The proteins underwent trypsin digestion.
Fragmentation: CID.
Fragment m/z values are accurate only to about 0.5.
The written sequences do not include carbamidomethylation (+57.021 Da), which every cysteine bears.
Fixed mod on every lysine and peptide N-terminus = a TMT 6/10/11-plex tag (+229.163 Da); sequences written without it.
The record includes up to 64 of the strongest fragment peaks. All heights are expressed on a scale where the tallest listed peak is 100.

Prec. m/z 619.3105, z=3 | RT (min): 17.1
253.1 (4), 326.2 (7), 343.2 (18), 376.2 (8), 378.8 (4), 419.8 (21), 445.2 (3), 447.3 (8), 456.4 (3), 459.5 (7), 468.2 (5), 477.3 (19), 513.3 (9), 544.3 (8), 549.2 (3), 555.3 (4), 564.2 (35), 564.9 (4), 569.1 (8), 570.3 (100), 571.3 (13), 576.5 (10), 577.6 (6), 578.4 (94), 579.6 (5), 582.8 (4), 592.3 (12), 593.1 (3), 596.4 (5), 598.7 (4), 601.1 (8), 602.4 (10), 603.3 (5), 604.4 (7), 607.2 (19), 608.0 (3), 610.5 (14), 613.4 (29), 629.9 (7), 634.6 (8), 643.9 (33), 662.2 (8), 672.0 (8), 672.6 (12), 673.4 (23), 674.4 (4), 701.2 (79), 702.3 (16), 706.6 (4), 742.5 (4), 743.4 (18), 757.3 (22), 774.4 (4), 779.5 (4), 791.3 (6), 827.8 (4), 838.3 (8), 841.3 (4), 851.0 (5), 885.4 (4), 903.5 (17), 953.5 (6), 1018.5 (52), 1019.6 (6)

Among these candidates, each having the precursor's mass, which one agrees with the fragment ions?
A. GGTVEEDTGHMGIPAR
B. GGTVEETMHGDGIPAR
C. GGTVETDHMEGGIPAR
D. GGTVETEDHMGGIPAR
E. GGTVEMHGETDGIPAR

Answer: D, GGTVETEDHMGGIPAR.

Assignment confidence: 0.98
Fragment assignments: 343.2 [y3], 419.8 [y8^2], 445.2 [b3], 456.4 [y4], 477.3 [y9^2], 513.3 [y5], 544.3 [b4], 570.3 [y6], 571.3 [y6 isotope], 578.4 [b9^2], 592.3 [y11^2], 613.4 [precursor-H2O^3], 643.9 [b10^2], 672.6 [b11^2], 673.4 [b5], 674.4 [b5 isotope], 701.2 [b12^2 or y7], 757.3 [b13^2 or y14^2], 774.4 [b6], 838.3 [y8], 885.4 [b7-H2O], 903.5 [b7], 953.5 [y9], 1018.5 [b8], 1019.6 [b8 isotope]